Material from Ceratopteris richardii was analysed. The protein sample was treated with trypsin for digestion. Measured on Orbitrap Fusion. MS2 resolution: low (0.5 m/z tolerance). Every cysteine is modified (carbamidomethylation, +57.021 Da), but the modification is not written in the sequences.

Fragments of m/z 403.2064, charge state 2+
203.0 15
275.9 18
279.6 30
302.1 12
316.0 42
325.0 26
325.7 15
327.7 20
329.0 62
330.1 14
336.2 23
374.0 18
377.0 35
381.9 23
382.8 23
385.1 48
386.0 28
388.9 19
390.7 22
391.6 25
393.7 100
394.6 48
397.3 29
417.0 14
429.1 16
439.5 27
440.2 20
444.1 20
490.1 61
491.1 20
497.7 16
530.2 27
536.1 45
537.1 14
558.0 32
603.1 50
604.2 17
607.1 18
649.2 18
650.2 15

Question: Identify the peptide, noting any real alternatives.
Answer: SDILDSR (0.85) / something unlisted (0.15)

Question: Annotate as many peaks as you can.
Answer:
ion	m/z
b(2)+	203.0
y(5)++	302.1
b(3)+	316.0
y(3)+	377.0
precursor-H2O++	393.7
b(4)+	429.1
y(4)+	490.1
y(4)+ isotope	491.1
y(5)+	603.1
y(5)+ isotope	604.2

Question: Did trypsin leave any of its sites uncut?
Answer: There are none.

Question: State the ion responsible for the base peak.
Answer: It is precursor-H2O++ at m/z 393.7: the whole peptide after loss of water.